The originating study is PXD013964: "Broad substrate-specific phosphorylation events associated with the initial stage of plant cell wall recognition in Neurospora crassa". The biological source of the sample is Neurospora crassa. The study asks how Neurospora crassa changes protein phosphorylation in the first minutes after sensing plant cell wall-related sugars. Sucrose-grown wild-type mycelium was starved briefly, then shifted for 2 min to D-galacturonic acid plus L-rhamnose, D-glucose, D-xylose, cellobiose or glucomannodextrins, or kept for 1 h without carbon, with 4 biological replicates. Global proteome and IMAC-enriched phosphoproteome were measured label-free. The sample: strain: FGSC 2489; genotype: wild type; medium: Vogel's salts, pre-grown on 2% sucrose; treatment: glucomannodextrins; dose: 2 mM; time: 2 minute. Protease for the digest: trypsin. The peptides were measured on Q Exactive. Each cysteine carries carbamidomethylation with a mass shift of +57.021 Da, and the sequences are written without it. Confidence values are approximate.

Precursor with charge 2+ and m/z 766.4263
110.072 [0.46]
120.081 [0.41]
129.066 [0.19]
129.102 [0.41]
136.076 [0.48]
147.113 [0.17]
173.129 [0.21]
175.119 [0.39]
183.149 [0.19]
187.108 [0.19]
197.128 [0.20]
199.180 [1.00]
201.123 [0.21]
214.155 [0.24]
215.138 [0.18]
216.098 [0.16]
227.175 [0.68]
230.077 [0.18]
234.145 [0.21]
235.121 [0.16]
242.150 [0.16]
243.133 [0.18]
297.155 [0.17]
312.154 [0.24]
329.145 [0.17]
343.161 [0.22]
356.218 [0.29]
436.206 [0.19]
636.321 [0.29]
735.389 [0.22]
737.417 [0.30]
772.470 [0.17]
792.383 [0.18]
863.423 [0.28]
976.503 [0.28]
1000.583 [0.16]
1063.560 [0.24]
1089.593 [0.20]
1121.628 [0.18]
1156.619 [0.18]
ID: LIELGATVVSLSDSK
Probability correct: 90%
Modified residues: none; Precursor error: -8.1 ppm; Share of listed intensity explained: 36%; Protein match: NADP-specific glutamate dehydrogenase (gdh, P00369); Protein's organism: Neurospora crassa; Precursor neutral mass: 1530.838 Da; Stretches of unproven order: G5-V8, S10-L11, S12-D13
Fragment annotation: 129.102 is y1-H2O, 147.113 is y1, 199.180 is a2, 227.175 is b2, 234.145 is y2, 242.150 is internal LGA, 356.218 is b3, 436.206 is y4, 636.321 is y6, 735.389 is y7, 1063.560 is y11